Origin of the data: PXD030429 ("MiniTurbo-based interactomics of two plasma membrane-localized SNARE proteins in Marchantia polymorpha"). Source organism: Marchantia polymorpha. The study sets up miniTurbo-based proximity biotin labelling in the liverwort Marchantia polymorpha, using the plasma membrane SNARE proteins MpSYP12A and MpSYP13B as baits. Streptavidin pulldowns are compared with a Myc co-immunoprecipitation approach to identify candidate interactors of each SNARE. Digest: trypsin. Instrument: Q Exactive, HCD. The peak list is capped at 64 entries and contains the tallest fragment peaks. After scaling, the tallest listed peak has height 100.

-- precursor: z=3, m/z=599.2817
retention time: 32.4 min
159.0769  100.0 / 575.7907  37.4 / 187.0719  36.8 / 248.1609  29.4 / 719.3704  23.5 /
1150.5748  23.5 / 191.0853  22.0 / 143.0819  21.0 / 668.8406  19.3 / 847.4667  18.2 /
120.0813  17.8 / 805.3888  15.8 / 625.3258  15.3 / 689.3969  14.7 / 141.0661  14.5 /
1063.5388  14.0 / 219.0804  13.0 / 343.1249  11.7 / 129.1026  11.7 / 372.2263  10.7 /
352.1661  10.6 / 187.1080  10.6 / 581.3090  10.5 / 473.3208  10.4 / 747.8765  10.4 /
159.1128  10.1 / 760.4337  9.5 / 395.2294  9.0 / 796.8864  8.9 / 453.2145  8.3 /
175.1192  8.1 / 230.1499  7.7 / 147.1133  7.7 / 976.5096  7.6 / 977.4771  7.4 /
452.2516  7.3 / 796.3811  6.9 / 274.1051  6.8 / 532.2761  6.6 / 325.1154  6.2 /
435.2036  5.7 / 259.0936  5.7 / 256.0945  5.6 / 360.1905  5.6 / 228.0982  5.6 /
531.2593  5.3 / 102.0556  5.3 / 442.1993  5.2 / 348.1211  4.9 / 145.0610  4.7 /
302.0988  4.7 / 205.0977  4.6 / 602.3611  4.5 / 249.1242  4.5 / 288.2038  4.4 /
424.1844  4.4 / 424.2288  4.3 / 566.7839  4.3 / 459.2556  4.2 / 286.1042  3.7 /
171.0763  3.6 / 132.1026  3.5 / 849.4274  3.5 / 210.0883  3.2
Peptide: DAN(deam)GTSVSSESASEGKLR (prob. 99%)
Mods: deamidation on N3
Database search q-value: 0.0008
Measured neutral mass: 1794.823 Da
Order not fixed by the main ion series: D1-A2, G15-K16
Peak assignments:
y1: 175.1192
y2: 288.2038
y4: 473.3208
y5: 602.3611
y6: 689.3969
y7: 760.4337
y8: 847.4667
y9: 976.5096
y10: 1063.5388
y10 2+: 532.2761
y11: 1150.5748
y11 2+: 575.7907
y12 2+: 625.3258
y13 2+: 668.8406
y14 2+: 719.3704
y15 2+: 747.8765
y16 2+: 805.3888
b2: 187.0719
b3: 302.0988
y11-H2O 2+: 566.7839
y16-H2O 2+: 796.3811
a2: 159.0769
a3: 274.1051
int(SV-CO): 159.1128
int(SV): 187.1080
imm(E): 102.0556
y16-H2O 2+ isotope: 796.8864